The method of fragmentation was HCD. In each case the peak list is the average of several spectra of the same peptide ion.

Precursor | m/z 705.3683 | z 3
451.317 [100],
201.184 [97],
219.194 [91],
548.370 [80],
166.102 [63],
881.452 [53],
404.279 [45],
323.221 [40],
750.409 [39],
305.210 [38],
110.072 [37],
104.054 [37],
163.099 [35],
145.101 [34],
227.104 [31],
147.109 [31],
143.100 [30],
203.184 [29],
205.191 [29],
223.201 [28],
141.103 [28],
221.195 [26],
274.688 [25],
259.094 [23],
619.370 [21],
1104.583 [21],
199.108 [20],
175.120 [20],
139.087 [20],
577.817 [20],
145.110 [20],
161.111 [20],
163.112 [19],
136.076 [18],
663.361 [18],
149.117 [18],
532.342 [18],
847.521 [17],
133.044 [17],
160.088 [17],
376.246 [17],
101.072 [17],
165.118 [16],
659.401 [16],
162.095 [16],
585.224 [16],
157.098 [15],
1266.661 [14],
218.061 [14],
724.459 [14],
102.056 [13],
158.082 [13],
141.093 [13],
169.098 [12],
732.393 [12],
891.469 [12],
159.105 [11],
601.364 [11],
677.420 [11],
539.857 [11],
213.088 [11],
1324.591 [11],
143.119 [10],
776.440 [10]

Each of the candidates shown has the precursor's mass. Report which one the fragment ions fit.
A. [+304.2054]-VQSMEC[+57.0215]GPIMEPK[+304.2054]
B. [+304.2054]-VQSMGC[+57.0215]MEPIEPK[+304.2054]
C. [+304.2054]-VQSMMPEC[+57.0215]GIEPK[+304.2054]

C, which is [+304.2054]-VQSMMPEC[+57.0215]GIEPK[+304.2054].

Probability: 0.99
Peak assignments: immonium Q at 101.072 | immonium E at 102.056 | immonium M at 104.054 | immonium C(cam) at 133.044 | y2^2 at 274.688 | intact tag at 305.210 | b1 at 404.279 | y1 at 451.317 | b2 at 532.342 | y2 at 548.370 | b3-H2O at 601.364 | b3 at 619.370 | y3-H2O at 659.401 | y3 at 677.420 | b4-H2O at 732.393 | b4 at 750.409 | y5 at 847.521 | b5 at 881.452 | b9 at 1324.591